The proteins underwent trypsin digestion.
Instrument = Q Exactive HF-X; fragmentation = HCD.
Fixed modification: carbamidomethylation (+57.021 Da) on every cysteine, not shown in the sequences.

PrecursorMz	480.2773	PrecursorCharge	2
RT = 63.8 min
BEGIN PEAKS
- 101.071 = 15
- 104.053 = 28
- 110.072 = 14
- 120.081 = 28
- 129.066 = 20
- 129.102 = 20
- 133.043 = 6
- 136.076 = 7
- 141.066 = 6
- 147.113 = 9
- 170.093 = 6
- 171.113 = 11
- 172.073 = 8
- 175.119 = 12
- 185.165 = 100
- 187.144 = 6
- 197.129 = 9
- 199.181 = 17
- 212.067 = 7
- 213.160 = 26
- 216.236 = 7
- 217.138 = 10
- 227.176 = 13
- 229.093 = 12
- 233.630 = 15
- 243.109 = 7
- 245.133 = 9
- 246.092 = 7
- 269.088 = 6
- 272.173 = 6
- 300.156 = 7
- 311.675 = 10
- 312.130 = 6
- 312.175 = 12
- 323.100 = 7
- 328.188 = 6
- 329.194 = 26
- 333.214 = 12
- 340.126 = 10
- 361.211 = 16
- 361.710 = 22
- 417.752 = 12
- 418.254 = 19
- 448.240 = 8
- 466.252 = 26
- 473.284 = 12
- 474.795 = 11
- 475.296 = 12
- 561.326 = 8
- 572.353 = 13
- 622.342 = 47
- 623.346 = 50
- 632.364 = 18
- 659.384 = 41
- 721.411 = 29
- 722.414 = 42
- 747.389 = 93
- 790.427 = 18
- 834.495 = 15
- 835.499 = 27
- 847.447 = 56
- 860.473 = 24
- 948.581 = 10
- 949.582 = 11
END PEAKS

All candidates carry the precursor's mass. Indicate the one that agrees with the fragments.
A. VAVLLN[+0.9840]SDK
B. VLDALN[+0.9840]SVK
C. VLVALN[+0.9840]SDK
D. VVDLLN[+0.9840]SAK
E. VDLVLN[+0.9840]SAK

VLDALN[+0.9840]SVK (B). Matched fragment ions of the b and y series: 3 for A, 9 for B, 4 for C, 2 for D and 4 for E.

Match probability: 99%
Identified fragments:
m/z 129.102: y1-18
m/z 147.113: y1
m/z 185.165: a2
m/z 213.160: b2
m/z 300.156: int. LDA
m/z 328.188: b3
m/z 333.214: y3
m/z 448.240: y4
m/z 561.326: y5
m/z 632.364: y6
m/z 747.389: y7
m/z 860.473: y8